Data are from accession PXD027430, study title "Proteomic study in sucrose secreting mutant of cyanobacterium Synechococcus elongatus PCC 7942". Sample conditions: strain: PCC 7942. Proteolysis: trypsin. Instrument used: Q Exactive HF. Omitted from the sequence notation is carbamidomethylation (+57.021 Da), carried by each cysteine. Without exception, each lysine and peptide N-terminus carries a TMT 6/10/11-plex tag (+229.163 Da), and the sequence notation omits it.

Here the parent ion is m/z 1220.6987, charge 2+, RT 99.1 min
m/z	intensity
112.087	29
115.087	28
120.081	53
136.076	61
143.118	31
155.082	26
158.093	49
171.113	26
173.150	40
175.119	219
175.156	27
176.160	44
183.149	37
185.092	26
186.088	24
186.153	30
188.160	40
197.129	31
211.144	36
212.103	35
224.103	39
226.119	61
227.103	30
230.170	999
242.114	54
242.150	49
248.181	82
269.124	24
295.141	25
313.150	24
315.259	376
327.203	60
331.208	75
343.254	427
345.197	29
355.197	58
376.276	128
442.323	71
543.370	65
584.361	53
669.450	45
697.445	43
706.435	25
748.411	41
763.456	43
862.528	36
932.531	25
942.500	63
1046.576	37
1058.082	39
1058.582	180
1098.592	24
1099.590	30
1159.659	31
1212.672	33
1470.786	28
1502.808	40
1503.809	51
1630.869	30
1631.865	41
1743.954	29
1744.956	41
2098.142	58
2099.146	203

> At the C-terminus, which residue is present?
Arginine (R)

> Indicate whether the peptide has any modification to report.
No, none to report.

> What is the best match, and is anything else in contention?
IPSGILQSQQLNALANFLQR 0.99

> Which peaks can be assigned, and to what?
175.119	y1
748.411	y6
932.531	y8
1046.576	y9
1159.659	y10
1502.808	y13
1630.869	y14
1743.954	y15
2098.142	y19
343.254	b1
584.361	b4
697.445	b5
158.093	y1-17
315.259	a1
669.450	a5
224.103	internal PSG-18
242.114	internal PSG
355.197	internal PSGI
112.087	Imm-R-17
120.081	Imm-F
230.170	intact tag
1503.809	y13 isotope
1631.865	y14 isotope
1744.956	y15 isotope

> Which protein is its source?
Ferredoxin--nitrite reductase (nirA, P39661), residues 71 to 90.

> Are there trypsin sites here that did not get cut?
Zero missed sites.

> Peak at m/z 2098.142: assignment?
The identity of the m/z 2098.142 peak is y19: the last 19 residues (PSGILQSQQLNALANFLQR), charge 1+.